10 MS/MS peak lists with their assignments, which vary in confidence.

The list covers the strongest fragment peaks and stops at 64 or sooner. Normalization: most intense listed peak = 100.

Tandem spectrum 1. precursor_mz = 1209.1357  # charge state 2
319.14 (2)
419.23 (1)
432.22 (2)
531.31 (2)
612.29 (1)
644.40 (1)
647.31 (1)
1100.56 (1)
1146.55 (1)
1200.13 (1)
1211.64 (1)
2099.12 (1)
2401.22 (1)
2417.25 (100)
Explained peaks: y5 = 531.31; y6 = 644.40; y19 = 2099.12; b3 = 319.14; b4 = 432.22; b6 = 647.31; b10 = 1146.55; b20^2+ = 1100.56; precursor-H2O^2+ = 1200.13; precursor = 2417.25
Sequence: NGFIQSLK[Formyl]DDPSVSKEILAEAK, probability 0.15; alternatively NGFIQS[Formyl]LKDDPSVSKEILAEAK, probability 0.10
These differ only in where the modification sits.
Precursor neutral mass: 2416.257 Da

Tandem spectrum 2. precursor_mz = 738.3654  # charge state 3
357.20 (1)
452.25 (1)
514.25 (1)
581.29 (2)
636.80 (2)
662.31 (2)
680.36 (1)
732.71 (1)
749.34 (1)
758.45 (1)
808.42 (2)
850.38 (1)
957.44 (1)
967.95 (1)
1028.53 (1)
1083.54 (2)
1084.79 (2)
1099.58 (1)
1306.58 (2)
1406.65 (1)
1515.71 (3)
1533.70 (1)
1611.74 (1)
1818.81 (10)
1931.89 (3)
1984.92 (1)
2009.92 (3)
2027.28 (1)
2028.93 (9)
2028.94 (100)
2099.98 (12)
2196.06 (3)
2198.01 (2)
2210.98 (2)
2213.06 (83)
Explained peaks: y4 = 452.25; y5 = 581.29; y6 = 680.36; y8 = 808.42; y15 = 1515.71; y18 = 1818.81; y19 = 1931.89; y20 = 2028.94; y21 = 2099.98; b13 = 1306.58; b16 = 1533.70; y15-H2O^2+ = 749.34; y17-H2O^2+ = 850.38; y19-H2O^2+ = 957.44; precursor = 2213.06; int(PITSD) = 514.25
Sequence: LAPITSDPTEATAVGAVEASFK with a potassium ion in place of a proton (+37.956 Da); the site is not settled, probability 0.40
Precursor neutral mass: 2212.074 Da

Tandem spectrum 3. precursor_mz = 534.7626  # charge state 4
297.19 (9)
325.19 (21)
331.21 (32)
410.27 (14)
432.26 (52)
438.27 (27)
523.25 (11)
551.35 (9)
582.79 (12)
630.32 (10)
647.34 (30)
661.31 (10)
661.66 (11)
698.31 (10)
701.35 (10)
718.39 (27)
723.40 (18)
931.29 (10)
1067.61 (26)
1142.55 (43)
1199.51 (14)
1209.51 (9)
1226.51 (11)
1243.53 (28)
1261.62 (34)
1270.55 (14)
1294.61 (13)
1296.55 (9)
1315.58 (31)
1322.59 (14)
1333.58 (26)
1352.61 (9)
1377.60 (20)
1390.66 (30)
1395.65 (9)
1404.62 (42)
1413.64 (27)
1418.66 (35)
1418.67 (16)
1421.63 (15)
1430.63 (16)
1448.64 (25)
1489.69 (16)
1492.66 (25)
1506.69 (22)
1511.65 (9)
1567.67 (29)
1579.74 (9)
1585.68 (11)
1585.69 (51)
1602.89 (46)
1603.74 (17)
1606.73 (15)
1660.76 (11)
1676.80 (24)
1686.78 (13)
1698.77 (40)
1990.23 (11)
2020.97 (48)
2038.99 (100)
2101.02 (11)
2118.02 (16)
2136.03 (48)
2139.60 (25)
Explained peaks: y3 = 331.21; y4 = 432.26; y6 = 647.34; y7 = 718.39; y11 = 1243.53; y13 = 1413.64; y15 = 1585.69; y16 = 1698.77; y20 = 2038.99; b4 = 325.19; b5 = 438.27; b6 = 551.35; b8 = 723.40; b14 = 1418.67; b15 = 1489.69; b16 = 1603.74; y6-NH3 = 630.32; y7-NH3 = 701.35; y11-NH3 = 1226.51; y12-H2O = 1296.55; y13-H2O^2+ = 698.31; y14-NH3 = 1511.65; y15-H2O = 1567.67; y20-H2O = 2020.97; b17-H2O = 1686.78; a4 = 297.19; a5 = 410.27; a14 = 1390.66; precursor = 2136.03
Sequence: PGGLLLGDVAPNFEANTTVGR with a calcium ion in place of two protons (+37.947 Da) (unlocalised), probability 0.90
Precursor neutral mass: 2135.021 Da

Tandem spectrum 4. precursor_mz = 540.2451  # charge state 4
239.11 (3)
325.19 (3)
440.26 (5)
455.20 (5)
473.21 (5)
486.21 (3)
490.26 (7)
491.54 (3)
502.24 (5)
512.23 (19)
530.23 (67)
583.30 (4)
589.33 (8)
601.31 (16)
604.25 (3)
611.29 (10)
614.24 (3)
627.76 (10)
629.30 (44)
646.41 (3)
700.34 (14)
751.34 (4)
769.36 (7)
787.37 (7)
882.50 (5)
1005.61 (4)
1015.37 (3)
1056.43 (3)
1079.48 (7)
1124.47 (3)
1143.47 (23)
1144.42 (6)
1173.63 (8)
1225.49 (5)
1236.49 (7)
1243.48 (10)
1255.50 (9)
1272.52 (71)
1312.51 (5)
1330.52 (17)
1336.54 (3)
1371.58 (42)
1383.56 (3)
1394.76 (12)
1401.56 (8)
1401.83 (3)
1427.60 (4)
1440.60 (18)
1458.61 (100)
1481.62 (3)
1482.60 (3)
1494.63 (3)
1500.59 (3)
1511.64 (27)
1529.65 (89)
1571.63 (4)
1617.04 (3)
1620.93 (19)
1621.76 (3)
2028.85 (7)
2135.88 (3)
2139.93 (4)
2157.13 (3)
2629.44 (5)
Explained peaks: y4 = 440.26; y10 = 1056.43; y11 = 1143.47; y12 = 1272.52; y13 = 1371.58; y14 = 1458.61; y15 = 1529.65; b2 = 239.11; b4 = 473.21; b5 = 530.23; b6 = 629.30; b7 = 700.34; b8 = 787.37; b15 = 1500.59; b16 = 1571.63; y12-NH3 = 1255.50; y12-H2O^2+ = 627.76; y14-H2O = 1440.60; y15-H2O = 1511.64; b4-H2O = 455.20; b5-H2O = 512.23; b6-H2O = 611.29; b8-H2O = 769.36; b15-H2O = 1482.60; a5 = 502.24; a6 = 601.31; precursor^2+ = 1079.48
Sequence: HTFSGVASVESSSGEAFHVGK with a potassium ion in place of a proton (+37.956 Da); the site is not settled, probability 0.90
Precursor neutral mass: 2156.951 Da

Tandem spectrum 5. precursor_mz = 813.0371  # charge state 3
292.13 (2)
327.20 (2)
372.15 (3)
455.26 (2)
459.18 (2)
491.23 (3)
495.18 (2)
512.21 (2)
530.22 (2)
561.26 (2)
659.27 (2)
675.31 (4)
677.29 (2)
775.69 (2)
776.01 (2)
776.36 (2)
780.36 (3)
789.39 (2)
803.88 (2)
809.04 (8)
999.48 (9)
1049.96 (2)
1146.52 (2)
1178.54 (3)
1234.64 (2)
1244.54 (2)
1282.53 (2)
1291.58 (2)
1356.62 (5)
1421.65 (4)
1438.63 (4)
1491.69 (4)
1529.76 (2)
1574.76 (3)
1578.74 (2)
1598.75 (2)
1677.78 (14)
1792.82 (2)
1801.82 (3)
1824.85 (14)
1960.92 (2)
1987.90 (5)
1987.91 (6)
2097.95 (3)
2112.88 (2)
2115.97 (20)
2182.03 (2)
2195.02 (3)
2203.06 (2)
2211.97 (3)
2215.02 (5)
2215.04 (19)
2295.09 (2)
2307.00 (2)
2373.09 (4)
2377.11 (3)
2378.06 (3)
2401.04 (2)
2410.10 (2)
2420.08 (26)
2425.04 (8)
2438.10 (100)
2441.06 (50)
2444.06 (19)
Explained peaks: y4 = 561.26; y5 = 675.31; y8 = 999.48; y9 = 1146.52; b3 = 372.15; b4 = 459.18; b5 = 530.22; b6 = 677.29; b11 = 1291.58; b12 = 1438.63; y11-NH3 = 1356.62; y16-H2O = 1960.92; b5-H2O = 512.21; b17-H2O = 1987.90
Sequence: DQQSAFYE[Dehydrated]ILNM[Oxidation]PNLNEEQR, probability 0.35
Precursor neutral mass: 2436.089 Da

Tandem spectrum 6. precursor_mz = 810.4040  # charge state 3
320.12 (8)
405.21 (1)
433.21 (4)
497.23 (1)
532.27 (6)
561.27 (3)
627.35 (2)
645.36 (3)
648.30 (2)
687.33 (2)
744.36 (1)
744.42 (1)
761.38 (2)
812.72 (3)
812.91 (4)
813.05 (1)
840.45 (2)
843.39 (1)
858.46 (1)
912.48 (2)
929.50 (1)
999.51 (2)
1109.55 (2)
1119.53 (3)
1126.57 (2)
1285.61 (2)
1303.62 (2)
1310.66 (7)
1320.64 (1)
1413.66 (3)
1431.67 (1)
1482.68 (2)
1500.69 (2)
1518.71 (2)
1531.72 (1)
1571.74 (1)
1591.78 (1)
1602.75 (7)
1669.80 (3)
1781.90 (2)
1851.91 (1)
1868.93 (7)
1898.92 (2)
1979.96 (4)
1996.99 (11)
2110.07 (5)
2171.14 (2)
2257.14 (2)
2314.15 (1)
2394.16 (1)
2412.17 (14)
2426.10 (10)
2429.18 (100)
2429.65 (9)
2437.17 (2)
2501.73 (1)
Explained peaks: y5 = 532.27; y6 = 645.36; y7 = 744.42; y8 = 858.46; y9 = 929.50; b12 = 1285.61; b13 = 1413.66; b14 = 1500.69; b15 = 1571.74; b16^2+ = 843.39; y6-H2O = 627.35; y8-H2O = 840.45; y9-NH3 = 912.48; y10-NH3 = 999.51; y11-H2O = 1126.57; y13-H2O = 1310.66; y16-NH3 = 1669.80; y17-H2O = 1781.90; y18-H2O = 1868.93; y19-H2O = 1996.99; y20-H2O = 2110.07; y21-H2O = 2257.14; y22-H2O = 2314.15; b14-H2O = 1482.68; precursor = 2429.18
Sequence: N[Ammonia-loss]GFIQSLKDDPSQSANVLGEAQK, probability 0.15; alternatively NGFIQ[Ammonia-loss]SLKDDPSQSANVLGEAQK, probability 0.10; alternatively NGFIQSLKDDPSQ[Ammonia-loss]SANVLGEAQK, probability 0.05
These differ only in where the modification sits.
Precursor neutral mass: 2428.190 Da

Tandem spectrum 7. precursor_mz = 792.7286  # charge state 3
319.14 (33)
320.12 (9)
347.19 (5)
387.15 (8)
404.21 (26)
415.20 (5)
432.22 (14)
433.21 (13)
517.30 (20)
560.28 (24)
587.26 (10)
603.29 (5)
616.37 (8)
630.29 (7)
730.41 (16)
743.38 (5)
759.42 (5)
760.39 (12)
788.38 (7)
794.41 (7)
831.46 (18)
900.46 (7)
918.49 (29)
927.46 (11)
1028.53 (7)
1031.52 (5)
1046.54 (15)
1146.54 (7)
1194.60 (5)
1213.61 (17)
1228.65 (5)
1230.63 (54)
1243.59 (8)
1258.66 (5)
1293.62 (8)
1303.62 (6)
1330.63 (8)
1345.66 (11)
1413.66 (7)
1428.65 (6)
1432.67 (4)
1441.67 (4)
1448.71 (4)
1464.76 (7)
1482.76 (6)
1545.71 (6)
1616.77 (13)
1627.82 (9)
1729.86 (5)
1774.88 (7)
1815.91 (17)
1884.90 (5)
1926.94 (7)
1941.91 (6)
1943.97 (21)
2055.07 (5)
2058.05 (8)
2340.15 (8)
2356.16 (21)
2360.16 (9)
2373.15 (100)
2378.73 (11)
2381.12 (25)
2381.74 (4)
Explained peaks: y3 = 347.19; y4 = 404.21; y5 = 517.30; y6 = 616.37; y7 = 730.41; y8 = 831.46; y9 = 918.49; y10 = 1046.54; y12 = 1230.63; y13 = 1345.66; y15 = 1616.77; y16 = 1729.86; b3 = 319.14; b4 = 432.22; b5 = 560.28; b7 = 760.39; b9 = 1031.52; b10 = 1146.54; b11 = 1243.59; b12 = 1330.63; b14 = 1545.71; y10-H2O = 1028.53; y12-NH3 = 1213.61; y18-H2O = 1926.94; b4-NH3 = 415.20; b6-NH3 = 630.29; b7-NH3 = 743.38; b13-NH3 = 1441.67; int(K[Formyl]DD) = 387.15
Sequence: NGFIQSLK[Formyl]DDPSQSTNVLGEAK, probability 0.90
Mods: formylation on K8 | Explained intensity: 50% | Precursor neutral mass: 2375.164 Da

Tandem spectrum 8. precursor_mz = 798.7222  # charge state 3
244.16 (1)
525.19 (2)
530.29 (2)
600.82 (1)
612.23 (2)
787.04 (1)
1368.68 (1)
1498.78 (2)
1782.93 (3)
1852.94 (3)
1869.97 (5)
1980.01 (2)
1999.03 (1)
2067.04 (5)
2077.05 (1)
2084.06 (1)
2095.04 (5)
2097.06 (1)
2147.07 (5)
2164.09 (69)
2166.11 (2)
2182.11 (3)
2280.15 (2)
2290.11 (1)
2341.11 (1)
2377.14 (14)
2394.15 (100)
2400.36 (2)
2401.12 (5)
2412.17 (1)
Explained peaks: none
Sequence: unknown
Precursor neutral mass: 2393.145 Da

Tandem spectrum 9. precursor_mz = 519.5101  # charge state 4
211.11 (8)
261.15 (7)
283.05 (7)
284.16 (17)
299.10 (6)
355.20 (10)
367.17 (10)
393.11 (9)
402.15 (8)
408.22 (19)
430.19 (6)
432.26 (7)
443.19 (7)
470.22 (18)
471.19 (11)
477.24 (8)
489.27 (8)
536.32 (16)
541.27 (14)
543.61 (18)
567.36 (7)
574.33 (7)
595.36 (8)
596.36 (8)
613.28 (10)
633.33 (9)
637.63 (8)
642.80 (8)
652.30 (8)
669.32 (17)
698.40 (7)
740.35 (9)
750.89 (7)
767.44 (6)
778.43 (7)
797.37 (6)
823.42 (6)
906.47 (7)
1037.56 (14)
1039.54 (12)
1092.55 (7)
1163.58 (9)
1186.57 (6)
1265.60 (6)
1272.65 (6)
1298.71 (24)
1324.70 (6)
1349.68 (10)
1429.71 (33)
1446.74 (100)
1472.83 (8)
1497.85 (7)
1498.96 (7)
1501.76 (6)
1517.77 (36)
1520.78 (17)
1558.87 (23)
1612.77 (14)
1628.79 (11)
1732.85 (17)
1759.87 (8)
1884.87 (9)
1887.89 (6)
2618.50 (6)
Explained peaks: y2 = 261.15; y3 = 408.22; y4 = 536.32; y6 = 778.43; y7 = 906.47; y8^2+ = 489.27; y9 = 1092.55; y10 = 1163.58; y11 = 1349.68; y12 = 1446.74; y13 = 1517.77; y14^2+ = 823.42; y15 = 1732.85; b4 = 430.19; y5-NH3 = 633.33; y12-NH3 = 1429.71; y13-NH3^2+ = 750.89; y14-NH3 = 1628.79; b2-NH3 = 211.11; int(PK[Carboxymethyl]) = 284.16; int(APK[Carboxymethyl]) = 355.20; int(DAQQ) = 443.19; int(PK[Carboxymethyl]AD) = 470.22; int(PK[Carboxymethyl]ADA) = 541.27; int(PK[Carboxymethyl]ADAQ) = 669.32
Sequence: LNDSQAPK[Carboxymethyl]ADAQQNKFNK, probability 0.75
Precursor neutral mass: 2074.011 Da

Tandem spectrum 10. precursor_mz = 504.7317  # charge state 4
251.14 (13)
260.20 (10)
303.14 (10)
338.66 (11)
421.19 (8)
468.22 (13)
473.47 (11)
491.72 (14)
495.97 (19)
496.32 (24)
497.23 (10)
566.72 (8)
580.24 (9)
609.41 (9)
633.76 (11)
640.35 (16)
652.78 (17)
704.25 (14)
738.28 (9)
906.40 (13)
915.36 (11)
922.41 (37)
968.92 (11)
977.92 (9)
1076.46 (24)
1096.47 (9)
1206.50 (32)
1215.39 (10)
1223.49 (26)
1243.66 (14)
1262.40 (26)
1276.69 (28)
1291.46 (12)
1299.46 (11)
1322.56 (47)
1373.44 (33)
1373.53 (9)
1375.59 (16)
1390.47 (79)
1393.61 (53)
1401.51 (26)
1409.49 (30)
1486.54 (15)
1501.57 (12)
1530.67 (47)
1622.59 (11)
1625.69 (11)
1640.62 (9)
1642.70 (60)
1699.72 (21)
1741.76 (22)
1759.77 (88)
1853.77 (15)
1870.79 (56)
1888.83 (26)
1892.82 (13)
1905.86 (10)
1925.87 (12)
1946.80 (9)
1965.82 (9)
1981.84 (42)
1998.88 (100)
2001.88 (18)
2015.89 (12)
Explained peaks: y2 = 260.20; y4 = 496.32; y5 = 609.41; y10 = 1223.49; y11 = 1322.56; y12 = 1393.61; y13 = 1530.67; y15 = 1759.77; b10^2+ = 566.72; b12^2+ = 704.25; y9-H2O = 1076.46; y10-NH3 = 1206.50; y11-H2O^2+ = 652.78; y12-H2O = 1375.59; y15-H2O = 1741.76; y16-NH3 = 1870.79; b4-H2O = 468.22; b5-H2O^2+ = 303.14; b6-H2O^2+ = 338.66; b12-NH3 = 1390.47; b14-NH3 = 1640.62; precursor = 2015.89
Sequence: QQTQHAVEGDC[Carbamidomethyl]DIHVLK + a potassium ion in place of a proton (+37.956 Da) (site open), probability 0.90
Precursor neutral mass: 2014.898 Da

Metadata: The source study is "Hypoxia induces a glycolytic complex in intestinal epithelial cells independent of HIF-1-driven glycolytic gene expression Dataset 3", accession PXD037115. This one is from Homo sapiens. The study asks how hypoxia promotes glycolysis beyond HIF-1-driven transcription of glycolytic enzymes. Rate-limiting glycolytic enzymes were immunoprecipitated from Caco-2 intestinal epithelial cells kept in normoxia or hypoxia (1% O2), and their interactomes were analysed by mass spectrometry. The proteins had been digested by trypsin. Mass spectrometer: Q Exactive. Fragments with a clear isotope pattern were recalculated as singly charged ions.